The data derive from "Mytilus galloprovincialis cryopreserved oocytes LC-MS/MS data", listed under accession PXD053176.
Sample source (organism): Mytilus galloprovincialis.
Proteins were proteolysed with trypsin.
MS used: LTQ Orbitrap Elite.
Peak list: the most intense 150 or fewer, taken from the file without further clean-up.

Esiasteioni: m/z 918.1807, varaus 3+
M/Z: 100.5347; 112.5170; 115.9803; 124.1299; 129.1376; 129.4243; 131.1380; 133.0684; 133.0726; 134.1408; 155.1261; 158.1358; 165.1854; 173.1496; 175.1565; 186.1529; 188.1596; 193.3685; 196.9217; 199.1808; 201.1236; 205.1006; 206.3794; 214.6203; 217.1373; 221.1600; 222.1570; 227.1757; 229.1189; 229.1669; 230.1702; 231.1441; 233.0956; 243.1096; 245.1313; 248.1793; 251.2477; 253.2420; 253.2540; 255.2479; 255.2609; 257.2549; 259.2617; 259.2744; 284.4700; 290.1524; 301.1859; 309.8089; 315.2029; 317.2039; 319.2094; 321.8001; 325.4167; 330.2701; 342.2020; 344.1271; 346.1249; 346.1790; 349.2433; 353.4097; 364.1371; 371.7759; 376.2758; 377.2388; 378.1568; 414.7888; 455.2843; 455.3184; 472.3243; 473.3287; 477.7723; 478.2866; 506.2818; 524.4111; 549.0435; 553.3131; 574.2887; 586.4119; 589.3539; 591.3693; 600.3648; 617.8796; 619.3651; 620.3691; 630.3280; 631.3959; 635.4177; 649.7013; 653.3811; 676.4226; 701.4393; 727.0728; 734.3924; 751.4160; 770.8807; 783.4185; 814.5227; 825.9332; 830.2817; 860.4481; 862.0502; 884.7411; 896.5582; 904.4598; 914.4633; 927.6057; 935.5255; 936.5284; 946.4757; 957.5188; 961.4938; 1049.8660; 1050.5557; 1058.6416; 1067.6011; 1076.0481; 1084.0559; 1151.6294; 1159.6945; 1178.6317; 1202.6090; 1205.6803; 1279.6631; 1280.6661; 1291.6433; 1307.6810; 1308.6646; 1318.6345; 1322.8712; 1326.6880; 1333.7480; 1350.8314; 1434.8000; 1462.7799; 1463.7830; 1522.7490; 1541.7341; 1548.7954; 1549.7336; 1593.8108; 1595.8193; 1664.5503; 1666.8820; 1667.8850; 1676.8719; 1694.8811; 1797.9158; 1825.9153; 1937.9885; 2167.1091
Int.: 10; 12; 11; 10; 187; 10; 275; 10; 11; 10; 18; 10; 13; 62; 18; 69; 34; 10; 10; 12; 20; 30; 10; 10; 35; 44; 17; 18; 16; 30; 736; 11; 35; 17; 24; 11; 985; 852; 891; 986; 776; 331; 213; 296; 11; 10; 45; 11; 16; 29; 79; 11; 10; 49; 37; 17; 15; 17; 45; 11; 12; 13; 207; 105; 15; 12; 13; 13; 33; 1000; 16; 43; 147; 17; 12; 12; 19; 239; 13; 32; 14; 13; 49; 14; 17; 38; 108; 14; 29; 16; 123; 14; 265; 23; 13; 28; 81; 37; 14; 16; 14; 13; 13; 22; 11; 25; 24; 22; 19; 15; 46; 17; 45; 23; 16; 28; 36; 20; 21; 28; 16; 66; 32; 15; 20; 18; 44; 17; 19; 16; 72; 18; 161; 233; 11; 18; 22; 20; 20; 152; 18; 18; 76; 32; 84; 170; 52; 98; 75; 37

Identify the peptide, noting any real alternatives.
(tmt)-FELDK(tmt)NQEMTMLLDIPK(tmt) 0.99

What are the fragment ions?
reporter ion 129.1376; reporter ion 131.1380; whole tag 230.1702; internal-LLD 342.2020; internal-MTM-H2O 346.1249; internal-TML 346.1790; a1+ 349.2433; internal-MTM 364.1371; y1+ 376.2758; b1+ 377.2388; internal-LLDI 455.2843; y2-H2O+ 455.3184; y2+ 473.3287; a2+ 478.2866; b2+ 506.2818; y3+ 586.4119; a3+ 591.3693; internal-K(tmt)NQ 600.3648; b3+ 619.3651; b3+ M+1 620.3691; y4+ 701.4393; b4+ 734.3924; y5+ 814.5227; b11-H2O++ 904.4598; y6+ 927.6057; b12-NH3++ 961.4938; y7+ 1058.6416; b14++ 1084.0559; y8+ 1159.6945; b6+ 1205.6803; b7+ 1333.7480; a8+ 1434.8000; b8+ 1462.7799; b8+ M+1 1463.7830; a10+ 1666.8820; a10+ M+1 1667.8850; b10-H2O+ 1676.8719; b10+ 1694.8811; a11+ 1797.9158; b11+ 1825.9153; b14+ 2167.1091

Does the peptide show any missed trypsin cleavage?
Number missed: 1, directly after K5.

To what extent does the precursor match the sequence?
Computed m/z 918.1793, giving +1.6 ppm error.

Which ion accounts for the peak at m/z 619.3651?
m/z 619.3651 is identified as b3+, representing the first 3 residues (FEL), charge 1+.

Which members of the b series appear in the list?
b1, b2, b3, b4, b6, b7, b8, b10, b11 and b14.